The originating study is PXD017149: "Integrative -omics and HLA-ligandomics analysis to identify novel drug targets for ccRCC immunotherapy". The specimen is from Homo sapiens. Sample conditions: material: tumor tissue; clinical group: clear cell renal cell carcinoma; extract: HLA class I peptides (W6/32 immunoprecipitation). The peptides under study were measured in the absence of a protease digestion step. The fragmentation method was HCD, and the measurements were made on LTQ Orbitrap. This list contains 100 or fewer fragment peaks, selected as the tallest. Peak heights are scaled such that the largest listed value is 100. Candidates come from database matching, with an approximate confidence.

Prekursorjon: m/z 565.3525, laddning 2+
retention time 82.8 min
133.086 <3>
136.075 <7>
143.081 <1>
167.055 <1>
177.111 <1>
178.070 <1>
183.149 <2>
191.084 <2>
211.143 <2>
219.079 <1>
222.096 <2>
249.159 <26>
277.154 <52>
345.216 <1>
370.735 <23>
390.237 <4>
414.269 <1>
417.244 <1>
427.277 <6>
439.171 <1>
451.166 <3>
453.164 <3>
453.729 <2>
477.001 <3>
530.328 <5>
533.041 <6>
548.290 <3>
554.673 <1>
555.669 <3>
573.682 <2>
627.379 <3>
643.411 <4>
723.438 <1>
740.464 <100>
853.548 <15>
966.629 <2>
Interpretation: YLIPLLERL
P(correct): 99%
Mods: none | Elemental formula: C55H92N12O13 | Error: -0.2 ppm | Matched intensity: 85% | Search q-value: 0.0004 | Species: Homo sapiens | Stretches of unproven order: E7-L9
Assigned peaks: immonium Y 136.075 | IP-28 internal 183.149 | IP internal 211.143 | a2 249.159 | b2 277.154 | y6^2+ 370.735 | b3 390.237 | y3 417.244 | y7^2+ 427.277 | y4 530.328 | y5 643.411 | y6-17 723.438 | y6 740.464 | y7 853.548 | y8 966.629